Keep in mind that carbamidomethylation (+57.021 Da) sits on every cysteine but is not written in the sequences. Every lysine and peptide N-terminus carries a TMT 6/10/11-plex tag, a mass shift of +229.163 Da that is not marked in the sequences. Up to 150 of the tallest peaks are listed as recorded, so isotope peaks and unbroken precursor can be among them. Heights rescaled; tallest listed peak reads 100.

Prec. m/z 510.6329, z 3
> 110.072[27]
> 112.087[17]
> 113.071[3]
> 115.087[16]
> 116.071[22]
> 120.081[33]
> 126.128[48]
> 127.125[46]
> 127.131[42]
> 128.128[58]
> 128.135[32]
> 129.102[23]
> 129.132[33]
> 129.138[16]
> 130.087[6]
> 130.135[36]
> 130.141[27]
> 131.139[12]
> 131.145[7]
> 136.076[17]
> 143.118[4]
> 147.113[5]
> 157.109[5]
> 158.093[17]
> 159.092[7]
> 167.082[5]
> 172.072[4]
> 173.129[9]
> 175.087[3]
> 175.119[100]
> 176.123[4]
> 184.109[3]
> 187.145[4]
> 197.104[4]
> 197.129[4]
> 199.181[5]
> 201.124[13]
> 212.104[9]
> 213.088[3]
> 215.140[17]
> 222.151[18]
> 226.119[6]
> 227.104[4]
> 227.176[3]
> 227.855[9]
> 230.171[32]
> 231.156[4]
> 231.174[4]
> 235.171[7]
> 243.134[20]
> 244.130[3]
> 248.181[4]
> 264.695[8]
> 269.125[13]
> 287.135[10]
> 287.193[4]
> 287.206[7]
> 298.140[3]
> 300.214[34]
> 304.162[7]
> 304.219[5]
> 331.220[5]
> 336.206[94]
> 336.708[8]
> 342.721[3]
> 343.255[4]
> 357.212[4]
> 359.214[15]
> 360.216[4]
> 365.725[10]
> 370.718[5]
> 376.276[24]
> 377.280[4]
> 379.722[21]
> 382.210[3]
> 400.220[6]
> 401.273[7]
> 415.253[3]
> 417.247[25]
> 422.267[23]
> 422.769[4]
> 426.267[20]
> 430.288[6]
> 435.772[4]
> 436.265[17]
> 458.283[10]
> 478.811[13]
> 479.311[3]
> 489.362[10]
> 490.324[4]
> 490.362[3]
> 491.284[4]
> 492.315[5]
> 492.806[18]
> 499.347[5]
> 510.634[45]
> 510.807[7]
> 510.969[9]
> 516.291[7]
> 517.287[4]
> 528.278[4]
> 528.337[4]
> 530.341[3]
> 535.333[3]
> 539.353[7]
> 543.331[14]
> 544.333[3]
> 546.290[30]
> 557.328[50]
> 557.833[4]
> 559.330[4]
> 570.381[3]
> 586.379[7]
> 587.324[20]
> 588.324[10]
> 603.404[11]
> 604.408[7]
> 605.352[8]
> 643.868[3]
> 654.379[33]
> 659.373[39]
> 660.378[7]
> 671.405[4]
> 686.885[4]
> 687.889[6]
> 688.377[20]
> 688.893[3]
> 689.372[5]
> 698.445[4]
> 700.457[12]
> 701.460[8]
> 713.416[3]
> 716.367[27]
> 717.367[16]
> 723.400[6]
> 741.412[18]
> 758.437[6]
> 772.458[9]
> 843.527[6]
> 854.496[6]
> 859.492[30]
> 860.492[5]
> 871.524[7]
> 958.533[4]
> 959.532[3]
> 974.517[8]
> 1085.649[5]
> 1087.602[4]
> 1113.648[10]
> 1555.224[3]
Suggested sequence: GRLDSIIEIER, very strong
PTMs: only the fixed ones | Bonds covered: 10 of 10 | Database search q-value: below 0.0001 | Source protein: Telomere-associated protein RIF1 (Rif1, Q9XZ34) | Organism: Drosophila melanogaster | Neutral mass: 1528.877 Da | Order not fixed by the main ion series: none
Ions assigned:
imm(R-NH3): 112.09
tag reporter: 126.13
tag reporter: 127.13
tag reporter: 127.13
tag reporter: 128.13
tag reporter: 128.14
tag reporter: 129.13
tag reporter: 129.14
tag reporter: 130.14
tag reporter: 130.14
tag reporter: 131.14
tag reporter: 131.15
y1-H2O: 157.11
y1-NH3: 158.09
int SI-CO: 173.13
y1: 175.12
y1 isotope: 176.12
int II-CO: 199.18
int SI: 201.12
int IE-CO: 215.14
b2^2: 222.15
int II: 227.18
cleaved tag: 230.17
cleaved tag isotope: 231.17
int IE: 243.13
y2-NH3: 287.14
b1: 287.19
y2: 304.16
b4^2: 336.21
b4^2 isotope: 336.71
b5-H2O^2: 370.72
b5^2: 379.72
y3-NH3: 400.22
y3: 417.25
b2-NH3: 426.27
b6^2: 436.27
b7^2: 492.81
precursor^3: 510.63
precursor^3 isotope: 510.97
y4-H2O: 528.28
b3-NH3: 539.35
y4: 546.29
b8^2: 557.33
b8^2 isotope: 557.83
b9-NH3^2: 605.35
b4-NH3: 654.38
y5: 659.37
y5 isotope: 660.38
b4: 671.41
b5-NH3: 741.41
b5: 758.44
y6: 772.46
a6: 843.53
b6-NH3: 854.50
y7: 859.49
y7 isotope: 860.49
b6: 871.52
y8: 974.52
a8: 1085.65
y9: 1087.60
b8: 1113.65

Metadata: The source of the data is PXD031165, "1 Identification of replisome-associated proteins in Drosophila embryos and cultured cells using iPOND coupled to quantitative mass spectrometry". The sample derives from Drosophila melanogaster. Sample details: extract: iPOND streptavidin pull-down of EdU-labelled nascent chromatin; multiplexed conditions: EdU pulse and thymidine chase replicates. Cleaved with trypsin. How were the ions fragmented? By HCD.